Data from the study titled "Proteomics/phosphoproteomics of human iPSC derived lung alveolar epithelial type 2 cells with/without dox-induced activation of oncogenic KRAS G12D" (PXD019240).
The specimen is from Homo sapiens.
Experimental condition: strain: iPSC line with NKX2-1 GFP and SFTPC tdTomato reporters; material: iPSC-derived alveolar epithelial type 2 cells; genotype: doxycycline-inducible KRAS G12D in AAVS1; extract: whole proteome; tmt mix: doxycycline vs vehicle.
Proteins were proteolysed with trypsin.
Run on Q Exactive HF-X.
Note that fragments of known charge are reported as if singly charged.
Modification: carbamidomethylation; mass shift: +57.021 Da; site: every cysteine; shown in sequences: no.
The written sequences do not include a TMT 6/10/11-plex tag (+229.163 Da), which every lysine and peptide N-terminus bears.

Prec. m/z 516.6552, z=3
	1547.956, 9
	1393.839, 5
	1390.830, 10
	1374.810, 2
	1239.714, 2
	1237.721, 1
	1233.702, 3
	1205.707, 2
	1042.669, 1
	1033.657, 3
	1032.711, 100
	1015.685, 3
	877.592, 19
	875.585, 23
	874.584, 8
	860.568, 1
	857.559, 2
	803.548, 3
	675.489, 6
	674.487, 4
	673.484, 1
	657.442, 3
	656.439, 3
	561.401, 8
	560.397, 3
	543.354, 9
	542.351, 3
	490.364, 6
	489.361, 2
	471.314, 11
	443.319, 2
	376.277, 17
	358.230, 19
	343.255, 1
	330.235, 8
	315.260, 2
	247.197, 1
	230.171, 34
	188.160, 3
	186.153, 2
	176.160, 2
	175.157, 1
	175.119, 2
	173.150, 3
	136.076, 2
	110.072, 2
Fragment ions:
mz,ion
376.277,y1 +K
1033.657,y4 +KNW
1205.707,y6 +GD
343.255,b1 +I
315.260,a1
1547.956,precursor
230.171,cleaved tag
Peptide matches: {"IGDKNWK": 0.90}
PTMs: only the fixed ones
Molecular formula: C63[13C]12H121N14[15N]3O17
Mass error: -0.1 ppm
Bond coverage: 3 of 6
Protein's organism: Homo sapiens
Neutral mass: 1546.944 Da